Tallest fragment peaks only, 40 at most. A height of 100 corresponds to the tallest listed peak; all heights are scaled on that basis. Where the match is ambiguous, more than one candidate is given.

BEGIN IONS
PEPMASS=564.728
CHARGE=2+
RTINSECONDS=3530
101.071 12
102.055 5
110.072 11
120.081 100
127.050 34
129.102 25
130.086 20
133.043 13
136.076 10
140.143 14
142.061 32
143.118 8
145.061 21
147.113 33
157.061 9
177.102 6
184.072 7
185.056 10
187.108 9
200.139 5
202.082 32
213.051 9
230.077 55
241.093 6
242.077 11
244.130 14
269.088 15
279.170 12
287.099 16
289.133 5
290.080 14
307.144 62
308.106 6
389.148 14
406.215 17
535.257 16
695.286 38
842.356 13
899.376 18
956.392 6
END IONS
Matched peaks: [(147.11, "y1 +K"), (307.14, "y2 +C(cam)"), (406.22, "y3 +V"), (535.26, "y4 +E"), (695.29, "y5 +C(cam)"), (842.36, "y6 +F"), (899.38, "y7 +G"), (956.39, "y8 +G"), (230.08, "b2 +(cam)-DG"), (287.10, "b3 +G"), (129.10, "y1-H2O"), (130.09, "y1-NH3"), (289.13, "y2-H2O"), (269.09, "b3-H2O"), (145.06, "a1"), (202.08, "a2"), (290.08, "internal-C(cam)E"), (308.11, "internal-FC(cam)"), (389.15, "internal-C(cam)EV"), (102.06, "immonium E"), (120.08, "immonium F"), (133.04, "immonium C(cam)")]
Plausible peptides:
#1 (cam)-DGGFC(cam)EVC(cam)K (prob. 0.85)
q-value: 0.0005 | Protein's organism: Homo sapiens | Precursor neutral mass: 1127.441 Da | Order not shown by the fragments: none

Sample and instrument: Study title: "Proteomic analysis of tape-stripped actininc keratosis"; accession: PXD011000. Taxonomy: Homo sapiens. The sample: material: skin stratum corneum (tape strip); clinical group: normal skin. The digest was prepared with trypsin. The instrument in this experiment was Q Exactive; ions were fragmented by HCD.